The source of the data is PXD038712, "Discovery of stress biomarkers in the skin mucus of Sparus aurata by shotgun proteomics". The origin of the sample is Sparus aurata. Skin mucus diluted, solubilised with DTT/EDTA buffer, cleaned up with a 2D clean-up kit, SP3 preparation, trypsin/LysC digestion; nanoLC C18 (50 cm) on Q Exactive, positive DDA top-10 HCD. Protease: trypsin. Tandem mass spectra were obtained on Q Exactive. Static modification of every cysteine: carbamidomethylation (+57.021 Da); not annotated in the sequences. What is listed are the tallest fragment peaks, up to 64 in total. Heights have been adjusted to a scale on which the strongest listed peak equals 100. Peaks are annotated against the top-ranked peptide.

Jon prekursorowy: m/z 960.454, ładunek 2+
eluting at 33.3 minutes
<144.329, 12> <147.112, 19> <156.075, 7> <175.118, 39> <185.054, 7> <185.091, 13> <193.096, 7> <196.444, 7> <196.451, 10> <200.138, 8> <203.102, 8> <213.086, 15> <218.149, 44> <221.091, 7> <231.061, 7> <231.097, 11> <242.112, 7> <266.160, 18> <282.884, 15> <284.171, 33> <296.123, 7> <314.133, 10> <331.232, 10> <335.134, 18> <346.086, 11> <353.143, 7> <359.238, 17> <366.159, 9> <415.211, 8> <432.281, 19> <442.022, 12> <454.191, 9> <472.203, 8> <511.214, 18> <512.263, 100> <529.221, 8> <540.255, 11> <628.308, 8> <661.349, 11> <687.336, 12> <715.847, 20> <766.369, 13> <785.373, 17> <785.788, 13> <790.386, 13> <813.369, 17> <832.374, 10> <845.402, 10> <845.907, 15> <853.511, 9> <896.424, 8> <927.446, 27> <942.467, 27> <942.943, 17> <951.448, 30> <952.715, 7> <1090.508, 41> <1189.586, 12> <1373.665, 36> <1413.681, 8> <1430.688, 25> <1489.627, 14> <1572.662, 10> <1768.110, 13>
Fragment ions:
y1	147.112
PS internal	185.091
y2-H2O	200.138
a2	203.102
b2-H2O	213.086
y2	218.149
b2	231.097
GPS internal	242.112
b3-H2O	314.133
y3	331.232
y4	432.281
b5-H2O	472.203
b6-H2O	529.221
y6	661.349
y12(2+)	687.336
y13(2+)	715.847
y14(2+)	766.369
y7	790.386
y16(2+)	845.402
y16(2+)+i	845.907
y8	927.446
parent-H2O(2+)	951.448
y9	1090.508
y10	1189.586
y12	1373.665
y13	1430.688
Candidates, best first:
1. ETTGTGPSVYHENDTIAK, 99%
Formula: C81H126N22O32; Cleavages seen: 13 of 17; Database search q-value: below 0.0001; Protein's organism: Sparus aurata; Measured neutral mass: 1918.893 Da